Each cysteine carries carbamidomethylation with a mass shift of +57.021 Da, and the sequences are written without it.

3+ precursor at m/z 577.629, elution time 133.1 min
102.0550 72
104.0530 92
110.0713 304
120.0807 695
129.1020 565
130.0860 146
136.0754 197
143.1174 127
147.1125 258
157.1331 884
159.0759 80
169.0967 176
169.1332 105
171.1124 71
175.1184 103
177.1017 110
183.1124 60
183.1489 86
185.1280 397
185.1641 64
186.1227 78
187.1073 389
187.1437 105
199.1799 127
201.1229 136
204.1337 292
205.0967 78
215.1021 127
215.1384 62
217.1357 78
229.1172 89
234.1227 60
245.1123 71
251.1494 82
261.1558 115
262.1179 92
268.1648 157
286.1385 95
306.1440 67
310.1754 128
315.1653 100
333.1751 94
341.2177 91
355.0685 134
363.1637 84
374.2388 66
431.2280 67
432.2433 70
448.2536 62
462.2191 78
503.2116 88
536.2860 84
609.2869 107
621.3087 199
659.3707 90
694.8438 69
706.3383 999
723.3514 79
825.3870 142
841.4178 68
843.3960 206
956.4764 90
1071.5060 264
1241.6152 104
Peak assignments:
706.3383	y6
157.1331	a2
120.0807	immonium F
129.1020	y1-H2O
185.1280	b2
187.1073	y2-NH3
110.0713	immonium H
204.1337	y2
1071.5060	y9
147.1125	y1
843.3960	y7
621.3087	y11 2+
268.1648	b3-H2O
130.0860	y1-NH3
825.3870	y7-H2O
201.1229	internal-ID-CO
143.1174	internal-GI-CO
177.1017	internal-GF-CO
609.2869	y5
187.1437	internal-LT-CO
1241.6152	y11
315.1653	y3-H2O
286.1385	internal-GID
333.1751	y3
262.1179	internal-GFG
956.4764	y8
229.1172	internal-ID
503.2116	internal-PFEE
363.1637	internal-TGFG
251.1494	internal-IH
159.0759	internal-TG
723.3514	y13 2+
186.1227	y2-H2O
462.2191	y4
205.0967	internal-GF
102.0550	immonium E
171.1124	internal-GI
694.8438	y12 2+
306.1440	internal-TGF
215.1384	internal-LT
Ranking:
1. ALTGFGIDIHPFEEGK (prob. 99%)
Modifications: none | Cleavages seen: 13 of 15 | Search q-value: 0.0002 | Order not shown by the fragments: A1-L2, G6-I7

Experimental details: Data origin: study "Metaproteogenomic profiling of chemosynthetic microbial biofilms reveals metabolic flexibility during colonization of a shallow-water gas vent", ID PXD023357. Metaproteogenomic study of filamentous chemosynthetic microbial biofilms at a shallow-water CO2/H2S gas vent, comparing a young biofilm (grown 4 days on glass slides) with an established filament community on rocks. One sample of each stage was analysed by label-free metaproteomics, with metagenomes used for protein identification. Sample details: organism: microbial mat metagenome (Epsilon- and Gammaproteobacteria); material: filamentous microbial biofilm; setting: shallow-water marine gas vent, about 3 m depth; extract: total protein, Laemmli buffer and urea, in-gel trypsin digest; method: label-free nanoLC-MS/MS, C18, Q Exactive HF, data-dependent acquisition. Protein cleavage by trypsin.